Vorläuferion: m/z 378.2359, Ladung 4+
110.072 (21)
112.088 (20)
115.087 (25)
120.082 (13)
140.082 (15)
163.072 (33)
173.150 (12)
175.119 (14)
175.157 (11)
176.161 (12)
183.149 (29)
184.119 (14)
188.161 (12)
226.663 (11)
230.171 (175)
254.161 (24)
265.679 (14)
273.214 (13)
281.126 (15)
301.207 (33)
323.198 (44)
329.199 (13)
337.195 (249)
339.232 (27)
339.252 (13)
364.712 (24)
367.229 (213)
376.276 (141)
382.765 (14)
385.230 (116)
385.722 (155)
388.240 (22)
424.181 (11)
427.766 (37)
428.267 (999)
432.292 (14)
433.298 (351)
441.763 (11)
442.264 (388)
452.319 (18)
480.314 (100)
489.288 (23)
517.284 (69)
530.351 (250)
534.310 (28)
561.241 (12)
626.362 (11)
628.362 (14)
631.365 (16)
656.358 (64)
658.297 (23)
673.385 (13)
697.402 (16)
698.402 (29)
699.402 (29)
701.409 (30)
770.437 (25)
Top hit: (tmt)-ASERPLPPGK(tmt) (confidence 0.99)
Molecular formula: C62[13C]8H118N16[15N]2O18; Monoisotopic mass: 1508.9081 Da; Error: +4.3 ppm; Bond coverage: 9 of 9; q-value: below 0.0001; Observed mass: 1508.914 Da; Stretches of unproven order: none
Assignments:
110.072 (21) ?
112.088 (20) R-NH3 immonium
115.087 (25) ?
120.082 (13) ?
140.082 (15) ?
163.072 (33) ?
173.150 (12) ?
175.119 (14) ?
175.157 (11) ?
176.161 (12) ?
183.149 (29) ?
184.119 (14) ?
188.161 (12) ?
226.663 (11) ?
230.171 (175) intact tag
254.161 (24) int. RP
265.679 (14) y(3)^2
273.214 (13) a(1)
281.126 (15) ?
301.207 (33) b(1)
323.198 (44) ?
329.199 (13) ?
337.195 (249) b(4)^2
339.232 (27) ?
339.252 (13) ?
364.712 (24) ?
367.229 (213) ?
376.276 (141) y(1)
382.765 (14) ?
385.230 (116) ?
385.722 (155) b(5)^2
388.240 (22) b(2)
424.181 (11) ?
427.766 (37) ?
428.267 (999) ?
432.292 (14) ?
433.298 (351) y(2)
441.763 (11) ?
442.264 (388) b(6)^2
452.319 (18) ?
480.314 (100) ?
489.288 (23) a(3)
517.284 (69) b(3)
530.351 (250) y(3)
534.310 (28) ?
561.241 (12) ?
626.362 (11) ?
628.362 (14) ?
631.365 (16) ?
656.358 (64) b(4)-NH3
658.297 (23) ?
673.385 (13) b(4)
697.402 (16) ?
698.402 (29) ?
699.402 (29) ?
701.409 (30) ?
770.437 (25) b(5)

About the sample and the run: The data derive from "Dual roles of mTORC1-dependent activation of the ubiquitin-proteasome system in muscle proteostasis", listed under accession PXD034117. The biological source of the sample is Mus musculus. Conditions of this sample: material: skeletal muscle. The protease used was trypsin. Which instrument? Q Exactive HF.